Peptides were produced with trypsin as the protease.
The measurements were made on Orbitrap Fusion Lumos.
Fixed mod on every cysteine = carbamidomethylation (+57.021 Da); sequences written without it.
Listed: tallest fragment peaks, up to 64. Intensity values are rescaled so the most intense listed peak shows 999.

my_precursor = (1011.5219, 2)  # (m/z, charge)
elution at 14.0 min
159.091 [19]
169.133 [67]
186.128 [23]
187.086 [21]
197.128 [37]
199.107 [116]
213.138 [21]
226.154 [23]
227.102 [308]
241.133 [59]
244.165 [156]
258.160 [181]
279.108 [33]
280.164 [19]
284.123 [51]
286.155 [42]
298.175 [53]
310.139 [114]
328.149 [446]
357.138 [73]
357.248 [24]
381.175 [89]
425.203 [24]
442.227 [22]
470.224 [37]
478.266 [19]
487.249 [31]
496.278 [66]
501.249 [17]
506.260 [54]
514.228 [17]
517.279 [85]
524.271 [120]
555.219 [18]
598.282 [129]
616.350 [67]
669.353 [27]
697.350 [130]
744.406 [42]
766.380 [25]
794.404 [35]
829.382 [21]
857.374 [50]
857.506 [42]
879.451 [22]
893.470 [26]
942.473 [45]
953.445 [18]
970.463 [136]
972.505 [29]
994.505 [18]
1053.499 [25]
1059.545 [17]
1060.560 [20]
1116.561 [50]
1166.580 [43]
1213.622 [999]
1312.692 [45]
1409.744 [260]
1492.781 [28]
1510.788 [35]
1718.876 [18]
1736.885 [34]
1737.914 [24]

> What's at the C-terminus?
Lysine, written K.

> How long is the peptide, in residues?
Residue count: 18.

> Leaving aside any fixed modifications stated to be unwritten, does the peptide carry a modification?
The answer is no.

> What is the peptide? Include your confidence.
WVPETPVPGSDLQVCLPK, 0.99

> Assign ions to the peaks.
  244.17 y2
  357.25 y3
  517.28 y4
  616.35 y5
  744.41 y6
  1059.55 y9
  1116.56 y10
  1213.62 y11
  1312.69 y12
  1409.74 y13
  1510.79 y14
  1736.89 y16
  286.16 b2
  226.15 y2-H2O
  1492.78 y14-H2O
  1718.88 y16-H2O
  258.16 a2
  169.13 int VP-CO
  197.13 int VP
  199.11 int TP
  227.10 int PE
  280.16 int TPV-H2O
  298.18 int TPV
  310.14 int PET-H2O
  328.15 int PET
  357.14 int PGSD
  425.20 int PETP
  470.22 int PGSDL
  501.25 int LQVC
  524.27 int PETPV
  598.28 int PGSDLQ
  159.09 imm(W)

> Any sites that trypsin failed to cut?
The peptide contains none.

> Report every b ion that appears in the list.
b2.